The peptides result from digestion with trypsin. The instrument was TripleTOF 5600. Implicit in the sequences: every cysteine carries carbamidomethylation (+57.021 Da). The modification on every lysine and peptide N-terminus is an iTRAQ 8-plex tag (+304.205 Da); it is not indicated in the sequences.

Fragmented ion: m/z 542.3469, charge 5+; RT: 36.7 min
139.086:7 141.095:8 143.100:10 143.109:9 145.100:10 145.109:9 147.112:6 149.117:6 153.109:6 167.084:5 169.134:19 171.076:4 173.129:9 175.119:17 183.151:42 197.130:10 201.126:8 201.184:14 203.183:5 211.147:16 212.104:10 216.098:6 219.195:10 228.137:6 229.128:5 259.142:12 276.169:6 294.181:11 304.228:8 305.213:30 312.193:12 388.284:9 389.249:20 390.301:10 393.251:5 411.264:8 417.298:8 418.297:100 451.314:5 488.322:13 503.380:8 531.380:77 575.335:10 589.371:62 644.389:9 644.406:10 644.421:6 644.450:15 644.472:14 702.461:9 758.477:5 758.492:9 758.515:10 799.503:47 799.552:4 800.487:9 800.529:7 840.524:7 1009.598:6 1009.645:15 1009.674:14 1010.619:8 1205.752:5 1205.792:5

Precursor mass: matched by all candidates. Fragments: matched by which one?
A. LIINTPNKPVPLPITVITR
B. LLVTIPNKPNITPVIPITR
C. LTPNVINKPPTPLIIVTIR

Answer: A

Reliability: secure, 99%
What each peak is: 169.134 is internal PV-CO, 173.129 is internal TV-CO, 175.119 is y1, 183.151 is internal PL-CO, 197.130 is internal PV, 201.126 is internal TV, 211.147 is internal PL, 212.104 is internal PN, 216.098 is internal NT, 228.137 is internal IN, 259.142 is y2-NH3, 276.169 is y2, 294.181 is internal PVP, 305.213 is cleaved tag, 312.193 is internal PIT, 389.249 is y3, 390.301 is a1, 411.264 is internal PITV, 418.297 is b1, 488.322 is y4, 503.380 is a2, 531.380 is b2, 589.371 is y5, 644.406 is internal PNK, 644.472 is b3, 702.461 is y6, 758.515 is b4, 799.503 is y7, 840.524 is internal PNKPV, 1009.645 is y9, 1205.752 is y11